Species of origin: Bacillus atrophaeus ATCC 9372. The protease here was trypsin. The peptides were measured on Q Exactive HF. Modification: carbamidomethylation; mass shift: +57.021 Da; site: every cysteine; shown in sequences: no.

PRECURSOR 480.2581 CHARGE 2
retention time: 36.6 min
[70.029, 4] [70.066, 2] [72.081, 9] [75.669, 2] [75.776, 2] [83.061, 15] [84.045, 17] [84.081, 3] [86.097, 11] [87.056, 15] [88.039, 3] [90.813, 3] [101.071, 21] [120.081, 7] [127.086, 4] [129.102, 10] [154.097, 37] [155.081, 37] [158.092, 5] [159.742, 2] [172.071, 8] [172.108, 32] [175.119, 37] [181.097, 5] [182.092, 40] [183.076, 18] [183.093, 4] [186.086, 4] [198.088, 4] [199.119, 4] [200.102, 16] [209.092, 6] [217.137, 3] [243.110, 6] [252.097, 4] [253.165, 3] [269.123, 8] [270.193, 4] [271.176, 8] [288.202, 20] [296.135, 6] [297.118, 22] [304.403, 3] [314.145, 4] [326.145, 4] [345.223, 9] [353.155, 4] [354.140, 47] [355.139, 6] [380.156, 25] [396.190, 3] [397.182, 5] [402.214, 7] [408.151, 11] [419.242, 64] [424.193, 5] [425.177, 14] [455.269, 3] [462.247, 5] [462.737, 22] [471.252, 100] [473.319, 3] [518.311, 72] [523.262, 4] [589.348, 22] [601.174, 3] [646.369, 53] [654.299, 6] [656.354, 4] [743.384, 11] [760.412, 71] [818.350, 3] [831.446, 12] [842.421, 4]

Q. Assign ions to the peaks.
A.
175.12: y1
288.20: y2
419.24: y3
518.31: y4
589.35: y5
646.37: y6
760.41: y7
831.45: y8
200.10: b2
314.15: b3
158.09: y1-NH3
270.19: y2-H2O
271.18: y2-NH3
402.21: y3-NH3
743.38: y7-NH3
182.09: b2-H2O
183.08: b2-NH3
296.14: b3-H2O
297.12: b3-NH3
353.16: b4-H2O
354.14: b4-NH3
424.19: b5-H2O
425.18: b5-NH3
523.26: b6-H2O
654.30: b7-H2O
101.07: a1
172.11: a2
471.25: precursor-H2O++
172.07: int(NG)
186.09: int(AN)
243.11: int(ANG)
72.08: imm(V)
84.05: imm(Q-NH3)
86.10: imm(L/I)
87.06: imm(N)

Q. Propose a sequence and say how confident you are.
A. QANGAVMIR
Estimated probability: 99%
Alternative assignments: none in contention